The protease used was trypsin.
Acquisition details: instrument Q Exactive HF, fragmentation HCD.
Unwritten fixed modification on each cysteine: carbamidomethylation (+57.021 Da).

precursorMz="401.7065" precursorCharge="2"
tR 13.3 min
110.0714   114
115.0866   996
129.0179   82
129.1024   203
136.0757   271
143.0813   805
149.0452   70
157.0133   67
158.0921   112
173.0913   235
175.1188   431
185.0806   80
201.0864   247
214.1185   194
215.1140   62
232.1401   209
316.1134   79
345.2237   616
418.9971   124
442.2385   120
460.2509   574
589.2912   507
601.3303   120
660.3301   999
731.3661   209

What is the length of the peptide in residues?
Peptide length = 8 residues.

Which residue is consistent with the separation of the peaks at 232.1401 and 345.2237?
Spacing 113.0836 -> leucine or isoleucine (L/I), residue mass 113.0841.

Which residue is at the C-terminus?
Arginine [R].

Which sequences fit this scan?
1. AAAEDIGR 99%

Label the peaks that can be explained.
[(175.1188, "y1"), (232.1401, "y2"), (345.2237, "y3"), (460.2509, "y4"), (589.2912, "y5"), (660.3301, "y6"), (731.3661, "y7"), (143.0813, "b2"), (214.1185, "b3"), (158.0921, "y1-NH3"), (215.1140, "y2-NH3"), (442.2385, "y4-H2O"), (115.0866, "a2"), (173.0913, "AE-CO internal"), (201.0864, "AE internal"), (316.1134, "AED internal")]

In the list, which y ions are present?
y1, y2, y3, y4, y5, y6 and y7.